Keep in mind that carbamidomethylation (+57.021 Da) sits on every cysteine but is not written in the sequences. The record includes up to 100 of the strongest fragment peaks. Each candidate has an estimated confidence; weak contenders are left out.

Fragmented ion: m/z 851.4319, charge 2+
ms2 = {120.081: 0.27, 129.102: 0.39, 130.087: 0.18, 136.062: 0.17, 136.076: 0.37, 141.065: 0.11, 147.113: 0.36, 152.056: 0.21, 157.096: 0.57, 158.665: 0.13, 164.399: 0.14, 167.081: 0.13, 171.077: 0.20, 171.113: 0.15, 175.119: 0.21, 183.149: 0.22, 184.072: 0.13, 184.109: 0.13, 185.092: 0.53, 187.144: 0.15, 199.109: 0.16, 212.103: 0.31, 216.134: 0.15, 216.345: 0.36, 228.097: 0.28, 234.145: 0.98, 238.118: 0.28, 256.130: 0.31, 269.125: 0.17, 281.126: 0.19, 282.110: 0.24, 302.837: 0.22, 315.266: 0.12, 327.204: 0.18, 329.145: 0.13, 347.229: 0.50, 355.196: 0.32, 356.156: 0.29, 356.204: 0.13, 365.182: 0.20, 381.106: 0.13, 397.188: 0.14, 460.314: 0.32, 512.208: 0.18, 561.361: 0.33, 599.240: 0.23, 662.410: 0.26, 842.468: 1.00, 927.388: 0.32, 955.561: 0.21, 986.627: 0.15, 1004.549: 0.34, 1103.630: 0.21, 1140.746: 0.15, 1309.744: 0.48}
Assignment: SPNGQDVNDLTTLLSK (probable)
Mods: none; Chemical formula: C71H120N20O28; Theoretical neutral mass: 1700.8581 Da; Mass error: -5.2 ppm; Backbone bonds with an ion: 11 of 15; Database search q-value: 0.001; From protein: Uncharacterized protein (PROFUN_08292, A0A2P6NK07); Position in protein: 36-51; Taxon: Planoprotostelium fungivorum; Neutral mass: 1700.849 Da
Interpreted peaks: y1-18 = 129.102, y1-17 = 130.087, y1 = 147.113, a2 = 157.096, b2-18 = 167.081, PN-28 internal = 184.109, b2 = 185.092, PN internal = 212.103, y2-18 = 216.134, y2 = 234.145, PNG internal = 269.125, b3-18 = 281.126, b3-17 = 282.110, DVN internal = 329.145, y3 = 347.229, b4 = 356.156, y4 = 460.314, PNGQD internal = 512.208, y5 = 561.361, b6 = 599.240, y6 = 662.410, b9 = 927.388, y9 = 1004.549, y10 = 1103.630

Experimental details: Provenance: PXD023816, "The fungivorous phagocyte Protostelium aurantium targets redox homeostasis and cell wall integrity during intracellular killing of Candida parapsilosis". The study's record names Lodderomyces parapsilosis and Planoprotostelium fungivorum. Sample conditions: material: amoeba trophozoite cytoplasmic granules; medium: 2 mM phosphate buffer with Candida parapsilosis as food; extract: 2% acetic acid extract of membrane pellet, 10 kDa concentrated. The peptides come from proteins digested with trypsin. The mass spectrometer was Q Exactive HF.